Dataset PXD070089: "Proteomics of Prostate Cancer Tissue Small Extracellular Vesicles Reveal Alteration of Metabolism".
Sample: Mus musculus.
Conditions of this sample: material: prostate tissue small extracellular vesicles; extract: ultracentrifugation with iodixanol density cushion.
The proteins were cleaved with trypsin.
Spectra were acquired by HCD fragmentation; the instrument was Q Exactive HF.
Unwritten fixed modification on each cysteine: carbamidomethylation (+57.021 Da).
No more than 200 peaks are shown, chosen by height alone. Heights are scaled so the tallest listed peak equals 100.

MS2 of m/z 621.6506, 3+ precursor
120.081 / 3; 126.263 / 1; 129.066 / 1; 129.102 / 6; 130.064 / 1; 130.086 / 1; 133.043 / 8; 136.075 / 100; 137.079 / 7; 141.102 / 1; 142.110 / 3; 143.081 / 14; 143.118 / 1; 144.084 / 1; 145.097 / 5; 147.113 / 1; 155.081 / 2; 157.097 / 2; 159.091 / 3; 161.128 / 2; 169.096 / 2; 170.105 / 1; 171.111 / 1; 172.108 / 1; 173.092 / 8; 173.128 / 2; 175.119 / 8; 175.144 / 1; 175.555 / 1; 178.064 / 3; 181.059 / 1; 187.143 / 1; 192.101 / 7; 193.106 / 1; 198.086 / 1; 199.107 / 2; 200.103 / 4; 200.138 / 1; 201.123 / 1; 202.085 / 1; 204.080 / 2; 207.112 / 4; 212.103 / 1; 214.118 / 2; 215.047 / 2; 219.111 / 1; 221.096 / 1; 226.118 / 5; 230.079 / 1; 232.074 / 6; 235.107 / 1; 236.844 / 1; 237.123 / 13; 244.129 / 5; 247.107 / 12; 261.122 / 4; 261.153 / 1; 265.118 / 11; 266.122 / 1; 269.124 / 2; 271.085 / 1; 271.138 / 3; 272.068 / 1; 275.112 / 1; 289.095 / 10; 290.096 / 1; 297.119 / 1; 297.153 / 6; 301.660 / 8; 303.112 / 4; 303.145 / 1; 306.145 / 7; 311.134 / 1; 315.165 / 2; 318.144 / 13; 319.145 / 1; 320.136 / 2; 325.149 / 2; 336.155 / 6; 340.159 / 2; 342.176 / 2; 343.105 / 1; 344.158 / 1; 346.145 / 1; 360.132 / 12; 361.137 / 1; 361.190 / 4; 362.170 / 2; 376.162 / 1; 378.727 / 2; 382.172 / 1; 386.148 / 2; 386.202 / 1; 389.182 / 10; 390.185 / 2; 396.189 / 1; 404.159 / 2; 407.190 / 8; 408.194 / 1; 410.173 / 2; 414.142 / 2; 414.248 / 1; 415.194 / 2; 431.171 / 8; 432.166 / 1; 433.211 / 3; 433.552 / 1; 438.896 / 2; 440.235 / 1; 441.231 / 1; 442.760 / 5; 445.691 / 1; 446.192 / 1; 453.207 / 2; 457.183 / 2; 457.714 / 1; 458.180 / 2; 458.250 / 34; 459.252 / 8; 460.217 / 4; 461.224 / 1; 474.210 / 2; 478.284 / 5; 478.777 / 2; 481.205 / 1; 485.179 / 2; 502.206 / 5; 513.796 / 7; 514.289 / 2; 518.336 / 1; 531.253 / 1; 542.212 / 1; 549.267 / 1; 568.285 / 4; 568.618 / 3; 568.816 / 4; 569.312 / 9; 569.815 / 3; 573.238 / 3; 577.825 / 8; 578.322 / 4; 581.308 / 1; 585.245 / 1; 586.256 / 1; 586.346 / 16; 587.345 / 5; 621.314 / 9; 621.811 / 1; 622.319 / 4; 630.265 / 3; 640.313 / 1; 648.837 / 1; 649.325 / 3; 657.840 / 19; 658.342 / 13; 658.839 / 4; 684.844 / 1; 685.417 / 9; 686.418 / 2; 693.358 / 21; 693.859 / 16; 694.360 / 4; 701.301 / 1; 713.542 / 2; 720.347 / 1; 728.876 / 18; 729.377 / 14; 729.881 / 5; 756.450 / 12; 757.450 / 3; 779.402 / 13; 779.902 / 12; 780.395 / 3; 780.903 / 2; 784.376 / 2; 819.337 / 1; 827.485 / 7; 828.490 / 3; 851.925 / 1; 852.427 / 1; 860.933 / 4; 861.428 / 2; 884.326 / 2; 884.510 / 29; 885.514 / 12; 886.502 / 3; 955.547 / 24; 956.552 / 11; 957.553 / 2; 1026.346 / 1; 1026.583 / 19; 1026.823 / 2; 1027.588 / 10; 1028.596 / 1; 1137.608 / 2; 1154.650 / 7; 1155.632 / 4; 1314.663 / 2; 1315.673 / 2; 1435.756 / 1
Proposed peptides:
1. AAYTAACQAAGAAVKPWR (confidence 99%)
PTMs: only the fixed ones; Molecular formula: C82H127N25O23S; Error: +2.3 ppm; Backbone bonds with an ion: 15 of 17; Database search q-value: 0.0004; Observed mass: 1861.930 Da; Residues the ladder does not order: P16-W17
Fragment ions: 175.12 -> y_1 | 458.25 -> y_3 | 586.35 -> y_4 | 685.42 -> y_5 | 756.45 -> y_6 | 378.73 -> y_6++ | 827.49 -> y_7 | 414.25 -> y_7++ | 884.51 -> y_8 | 442.76 -> y_8++ | 955.55 -> y_9 | 1026.58 -> y_10 | 513.80 -> y_10++ | 1154.65 -> y_11 | 577.83 -> y_11++ | 1314.66 -> y_12 | 657.84 -> y_12++ | 693.36 -> y_13++ | 728.88 -> y_14++ | 779.40 -> y_15++ | 860.93 -> y_16++ | 143.08 -> b_2 | 306.15 -> b_3 | 407.19 -> b_4 | 549.27 -> b_6 | 1137.61 -> y_11-NH3 | 649.33 -> y_12-NH3++ | 684.84 -> y_13-NH3++ | 851.93 -> y_16-H2O++ | 389.18 -> b_4-H2O | 460.22 -> b_5-H2O | 531.25 -> b_6-H2O | 819.34 -> b_8-H2O | 129.07 -> int. AG | 143.12 -> int. AV-CO | 145.10 -> int. TA-CO | 155.08 -> int. TA-H2O | 171.11 -> int. AV | 172.11 -> int. QA-CO | 173.09 -> int. TA | 200.10 -> int. QA | 204.08 -> int. AC-CO | 207.11 -> int. AY-CO | 226.12 -> int. TAA-H2O | 232.07 -> int. AC | 235.11 -> int. AY | 237.12 -> int. YT-CO | 244.13 -> int. TAA | 247.11 -> int. YT-H2O | 265.12 -> int. YT | 271.14 -> int. QAA | 289.10 -> int. CQ | 303.11 -> int. AAC | 318.14 -> int. AYT-H2O | 336.16 -> int. AYT | 360.13 -> int. ACQ | 404.16 -> int. TAAC | 431.17 -> int. AACQ | 133.04 -> imm C(cam) | 136.08 -> imm Y | 159.09 -> imm W | 137.08 -> imm Y iso1 | 144.08 -> b_2 iso1 | 266.12 -> int. YT iso1 | 290.10 -> int. CQ iso1 | 319.15 -> int. AYT-H2O iso1 | 361.14 -> int. ACQ iso1 | 390.19 -> b_4-H2O iso1 | 408.19 -> b_4 iso1 | 459.25 -> y_3 iso1 | 461.22 -> b_5-H2O iso1 | 578.32 -> y_11++ iso1 | 587.35 -> y_4 iso1 | 658.34 -> y_12++ iso1 | 658.84 -> y_12++ iso2 | 686.42 -> y_5 iso1 | 693.86 -> y_13++ iso1 | 694.36 -> y_13++ iso2 | 729.38 -> y_14++ iso1 | 729.88 -> y_14++ iso2 | 757.45 -> y_6 iso1 | 779.90 -> y_15++ iso1 | 828.49 -> y_7 iso1 | 852.43 -> y_16-H2O++ iso1 | 861.43 -> y_16++ iso1 | 885.51 -> y_8 iso1 | 956.55 -> y_9 iso1 | 957.55 -> y_9 iso2 | 1027.59 -> y_10 iso1 | 1028.60 -> y_10 iso2 | 1315.67 -> y_12 iso1